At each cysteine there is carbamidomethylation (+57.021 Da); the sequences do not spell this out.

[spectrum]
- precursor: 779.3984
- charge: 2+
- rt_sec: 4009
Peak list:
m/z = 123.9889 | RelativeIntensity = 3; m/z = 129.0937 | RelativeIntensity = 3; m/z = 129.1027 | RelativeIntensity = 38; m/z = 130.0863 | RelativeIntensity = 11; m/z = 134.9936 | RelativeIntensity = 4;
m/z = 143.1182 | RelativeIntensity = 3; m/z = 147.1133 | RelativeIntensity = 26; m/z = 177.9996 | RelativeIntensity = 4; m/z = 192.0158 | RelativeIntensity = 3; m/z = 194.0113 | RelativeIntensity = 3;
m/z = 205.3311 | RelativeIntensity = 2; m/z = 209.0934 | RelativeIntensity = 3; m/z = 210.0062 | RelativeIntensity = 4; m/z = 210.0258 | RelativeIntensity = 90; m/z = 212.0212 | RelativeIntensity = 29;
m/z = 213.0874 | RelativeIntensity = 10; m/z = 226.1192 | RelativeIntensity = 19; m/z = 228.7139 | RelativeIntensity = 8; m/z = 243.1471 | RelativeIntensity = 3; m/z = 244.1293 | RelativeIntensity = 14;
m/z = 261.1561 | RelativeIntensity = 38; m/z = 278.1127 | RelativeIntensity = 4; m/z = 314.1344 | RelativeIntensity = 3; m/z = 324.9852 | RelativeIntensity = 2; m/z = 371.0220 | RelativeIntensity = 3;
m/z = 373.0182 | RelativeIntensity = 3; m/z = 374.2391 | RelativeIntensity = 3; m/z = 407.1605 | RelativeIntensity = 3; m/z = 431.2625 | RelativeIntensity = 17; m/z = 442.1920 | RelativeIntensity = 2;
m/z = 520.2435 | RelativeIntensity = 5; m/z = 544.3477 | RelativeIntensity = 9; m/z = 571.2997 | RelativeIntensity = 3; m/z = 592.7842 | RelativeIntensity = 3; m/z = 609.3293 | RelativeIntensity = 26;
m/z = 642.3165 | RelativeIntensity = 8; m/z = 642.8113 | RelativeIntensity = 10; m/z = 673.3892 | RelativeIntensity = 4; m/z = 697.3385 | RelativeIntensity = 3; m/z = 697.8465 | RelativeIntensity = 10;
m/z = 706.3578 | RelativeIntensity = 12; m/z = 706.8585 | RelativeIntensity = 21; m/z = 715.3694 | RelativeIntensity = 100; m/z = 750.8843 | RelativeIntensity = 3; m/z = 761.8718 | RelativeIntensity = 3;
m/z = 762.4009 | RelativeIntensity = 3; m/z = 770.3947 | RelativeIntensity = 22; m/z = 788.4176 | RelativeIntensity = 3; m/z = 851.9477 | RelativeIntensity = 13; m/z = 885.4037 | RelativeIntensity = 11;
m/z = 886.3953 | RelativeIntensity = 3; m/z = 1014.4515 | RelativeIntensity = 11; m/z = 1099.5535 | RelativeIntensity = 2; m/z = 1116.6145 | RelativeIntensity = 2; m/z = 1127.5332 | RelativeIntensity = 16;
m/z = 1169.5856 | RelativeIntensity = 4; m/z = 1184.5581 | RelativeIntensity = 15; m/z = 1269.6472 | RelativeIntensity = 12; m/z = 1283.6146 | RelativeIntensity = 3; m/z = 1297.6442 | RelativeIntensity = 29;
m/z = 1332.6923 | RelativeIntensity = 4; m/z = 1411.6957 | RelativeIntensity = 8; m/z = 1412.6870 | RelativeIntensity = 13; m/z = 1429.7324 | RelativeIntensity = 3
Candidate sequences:
#1 GAPDTTARDELGLNK [99%]
Modified residues: none
Error: +1.8 ppm
Matched intensity: 67%
Bonds covered: 12 of 14
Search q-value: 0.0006
Protein's organism: Mus musculus
Peptide ends: one end was not made by the enzyme
Identified fragments:
y1-18	129.1027
y1-17	130.0863
y1	147.1133
int. PD	213.0874
b3	226.1192
y2-18	243.1471
y2-17	244.1293
y2	261.1561
int. PDT	314.1344
y3	374.2391
y4	431.2625
b5	442.1920
y5	544.3477
b12^2	592.7842
y11^2	609.3293
y6	673.3892
b14-18^2	697.3385
y13-17^2	706.8585
y13^2	715.3694
y14^2	750.8843
prec-18^2	770.3947
y7	788.4176
b9	885.4037
b10	1014.4515
y10	1116.6145
b11	1127.5332
b12	1184.5581
a13	1269.6472
b13	1297.6442
y12	1332.6923
b14	1411.6957
b14 iso1	1412.6870
y13	1429.7324

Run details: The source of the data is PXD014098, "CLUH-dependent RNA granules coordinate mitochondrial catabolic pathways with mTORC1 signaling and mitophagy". Sample species: Mus musculus. Sample details: material: primary hepatocytes; genotype: liver-specific Cluh knockout. The peptides result from digestion with trypsin. Measured on Q Exactive (HCD).